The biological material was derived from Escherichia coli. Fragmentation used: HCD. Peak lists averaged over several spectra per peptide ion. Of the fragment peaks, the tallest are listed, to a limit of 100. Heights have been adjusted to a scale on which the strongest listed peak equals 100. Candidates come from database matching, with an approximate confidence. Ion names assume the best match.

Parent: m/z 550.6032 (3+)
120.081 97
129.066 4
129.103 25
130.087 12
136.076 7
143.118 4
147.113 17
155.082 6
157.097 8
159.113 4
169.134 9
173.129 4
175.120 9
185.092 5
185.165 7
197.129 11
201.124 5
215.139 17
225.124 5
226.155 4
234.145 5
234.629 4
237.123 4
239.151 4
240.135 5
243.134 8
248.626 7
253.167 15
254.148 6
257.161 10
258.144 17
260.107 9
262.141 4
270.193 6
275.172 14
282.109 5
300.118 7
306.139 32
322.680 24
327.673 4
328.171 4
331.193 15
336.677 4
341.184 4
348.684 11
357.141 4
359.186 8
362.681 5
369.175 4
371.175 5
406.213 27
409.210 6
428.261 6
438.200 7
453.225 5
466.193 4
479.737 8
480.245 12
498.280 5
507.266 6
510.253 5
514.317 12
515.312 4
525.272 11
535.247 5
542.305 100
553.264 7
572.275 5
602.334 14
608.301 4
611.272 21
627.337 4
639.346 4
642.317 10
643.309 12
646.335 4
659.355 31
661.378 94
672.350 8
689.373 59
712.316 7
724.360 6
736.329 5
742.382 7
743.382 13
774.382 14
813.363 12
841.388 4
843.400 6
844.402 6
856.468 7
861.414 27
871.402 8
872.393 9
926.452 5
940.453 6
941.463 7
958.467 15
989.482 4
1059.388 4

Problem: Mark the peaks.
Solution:
y1	147.11
y2	262.14
y3	409.21
y4	510.25
y6	712.32
y7	813.36
y8	926.45
b3	359.19
b4 2+	248.63
b5	611.27
b5 2+	306.14
b6	724.36
b6 2+	362.68
y1-H2O	129.10
y1-NH3	130.09
a3	331.19
Imm-F	120.08

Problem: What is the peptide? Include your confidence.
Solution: RAMHDIITSDTFDK, probability 99%